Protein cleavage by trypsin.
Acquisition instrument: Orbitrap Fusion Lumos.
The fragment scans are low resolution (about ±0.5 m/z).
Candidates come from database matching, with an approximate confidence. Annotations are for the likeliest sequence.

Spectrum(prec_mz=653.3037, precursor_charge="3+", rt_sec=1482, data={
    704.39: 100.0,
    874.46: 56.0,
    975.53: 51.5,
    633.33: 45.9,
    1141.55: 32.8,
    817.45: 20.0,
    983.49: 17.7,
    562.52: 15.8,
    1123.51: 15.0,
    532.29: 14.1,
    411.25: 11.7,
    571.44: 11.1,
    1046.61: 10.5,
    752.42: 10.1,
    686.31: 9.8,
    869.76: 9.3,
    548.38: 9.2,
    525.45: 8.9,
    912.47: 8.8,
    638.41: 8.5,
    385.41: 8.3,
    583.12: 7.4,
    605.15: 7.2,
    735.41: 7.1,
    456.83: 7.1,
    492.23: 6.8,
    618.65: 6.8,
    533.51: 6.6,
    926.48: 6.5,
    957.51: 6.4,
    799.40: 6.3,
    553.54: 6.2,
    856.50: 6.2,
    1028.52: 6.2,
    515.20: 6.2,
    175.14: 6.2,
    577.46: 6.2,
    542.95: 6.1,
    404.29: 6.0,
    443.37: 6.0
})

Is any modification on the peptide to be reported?
Yes, this peptide carries carbamidomethylation on C2 and carbamidomethylation on C7.

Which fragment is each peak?
175.14 = y1, 404.29 = y3, 532.29 = y4, 633.33 = y5, 704.39 = y6, 817.45 = y7, 874.46 = y8, 975.53 = y9, 1046.61 = y10, 411.25 = b3, 638.41 = b5, 752.42 = b6, 912.47 = b7, 456.83 = b7(2+), 983.49 = b8, 492.23 = b8(2+), 542.95 = b9(2+), 1141.55 = b10, 571.44 = b10(2+), 686.31 = y6-18, 799.40 = y7-18, 856.50 = y8-18, 957.51 = y9-18, 1028.52 = y10-18, 735.41 = b6-17, 1123.51 = b10-18, 562.52 = b10-18(2+) or y15(3+)

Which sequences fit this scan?
IC[Carbamidomethyl]HLNNC[Carbamidomethyl]ATGIATQNDR [very high]

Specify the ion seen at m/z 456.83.
Assignment for m/z 456.83: b7(2+), i.e. the first 7 residues (ICHLNNC), charge 2+.

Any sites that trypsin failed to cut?
No missed cleavages.